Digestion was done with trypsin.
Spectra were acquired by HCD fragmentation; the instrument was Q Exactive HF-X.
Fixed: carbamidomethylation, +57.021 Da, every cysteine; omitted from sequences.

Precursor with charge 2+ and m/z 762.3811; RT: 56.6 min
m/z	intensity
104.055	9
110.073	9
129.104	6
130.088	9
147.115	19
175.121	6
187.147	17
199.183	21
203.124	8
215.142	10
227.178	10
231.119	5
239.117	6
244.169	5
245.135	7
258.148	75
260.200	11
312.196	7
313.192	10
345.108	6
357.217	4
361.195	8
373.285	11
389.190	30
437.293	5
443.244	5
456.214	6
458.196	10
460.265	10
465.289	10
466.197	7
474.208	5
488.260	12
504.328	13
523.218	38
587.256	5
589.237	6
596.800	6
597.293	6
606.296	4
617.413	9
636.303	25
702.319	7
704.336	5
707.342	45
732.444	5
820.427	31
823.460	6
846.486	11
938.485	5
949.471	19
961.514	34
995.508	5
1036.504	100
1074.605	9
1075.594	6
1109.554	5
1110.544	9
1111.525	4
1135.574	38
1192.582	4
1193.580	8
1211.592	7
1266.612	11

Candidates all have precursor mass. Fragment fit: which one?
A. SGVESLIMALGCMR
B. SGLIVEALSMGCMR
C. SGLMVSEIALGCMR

Choose C, SGLMVSEIALGCMR.

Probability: 0.99
Fragment ions: 104.055 is imm M; 175.121 is y1; 203.124 is int(MV-CO); 231.119 is int(MV); 245.135 is int(LM); 258.148 is b3; 361.195 is a4; 389.190 is b4; 460.265 is a5; 466.197 is y3; 488.260 is b5; 523.218 is y4; 636.303 is y5; 704.336 is b7; 707.342 is y6; 820.427 is y7; 949.471 is y8; 1036.504 is y9; 1135.574 is y10; 1266.612 is y11